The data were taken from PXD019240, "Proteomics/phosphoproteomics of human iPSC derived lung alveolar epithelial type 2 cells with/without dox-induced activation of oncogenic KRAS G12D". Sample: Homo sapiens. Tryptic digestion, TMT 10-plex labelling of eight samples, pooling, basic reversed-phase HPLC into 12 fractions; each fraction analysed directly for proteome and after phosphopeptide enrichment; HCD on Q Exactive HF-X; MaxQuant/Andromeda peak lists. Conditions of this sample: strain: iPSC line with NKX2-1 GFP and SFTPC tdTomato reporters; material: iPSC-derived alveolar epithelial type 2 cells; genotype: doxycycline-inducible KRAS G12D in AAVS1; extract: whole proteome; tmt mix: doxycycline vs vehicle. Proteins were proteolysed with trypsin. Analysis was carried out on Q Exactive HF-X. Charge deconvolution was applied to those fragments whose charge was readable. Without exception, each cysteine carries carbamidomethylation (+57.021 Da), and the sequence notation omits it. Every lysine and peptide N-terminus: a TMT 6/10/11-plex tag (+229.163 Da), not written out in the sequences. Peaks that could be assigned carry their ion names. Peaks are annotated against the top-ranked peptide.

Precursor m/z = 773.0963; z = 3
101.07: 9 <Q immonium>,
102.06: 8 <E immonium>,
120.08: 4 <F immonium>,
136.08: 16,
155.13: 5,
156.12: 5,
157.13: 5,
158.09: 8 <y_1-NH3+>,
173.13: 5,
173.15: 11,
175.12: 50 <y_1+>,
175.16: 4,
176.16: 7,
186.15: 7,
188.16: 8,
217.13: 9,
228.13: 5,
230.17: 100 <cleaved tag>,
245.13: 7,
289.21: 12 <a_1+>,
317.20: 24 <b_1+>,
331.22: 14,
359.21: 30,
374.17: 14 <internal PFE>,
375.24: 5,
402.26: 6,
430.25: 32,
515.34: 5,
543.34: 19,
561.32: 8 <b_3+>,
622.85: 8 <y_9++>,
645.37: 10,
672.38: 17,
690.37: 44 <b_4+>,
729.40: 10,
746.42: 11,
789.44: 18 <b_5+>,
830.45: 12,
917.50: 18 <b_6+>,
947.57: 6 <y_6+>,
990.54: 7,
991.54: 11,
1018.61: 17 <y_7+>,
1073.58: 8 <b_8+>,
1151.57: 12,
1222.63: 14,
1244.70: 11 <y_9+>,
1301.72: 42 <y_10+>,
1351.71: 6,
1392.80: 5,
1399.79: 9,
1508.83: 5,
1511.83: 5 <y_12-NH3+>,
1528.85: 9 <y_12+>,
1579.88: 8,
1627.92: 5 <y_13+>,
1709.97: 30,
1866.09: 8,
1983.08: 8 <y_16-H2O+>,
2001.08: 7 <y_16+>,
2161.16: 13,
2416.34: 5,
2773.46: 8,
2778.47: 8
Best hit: SPFEVQVGPEAGMQKVR (99%)
Modifications: only the fixed ones
Formula: C97[13C]8H171N25[15N]2O29S
Calculated monoisotopic mass: 2316.2666 Da
Precursor mass error: +0.2 ppm
Matched intensity: 52%
Cleavages seen: 10 of 16
Order not fixed by the main ion series: P2-F3, P9-E10, G12-V16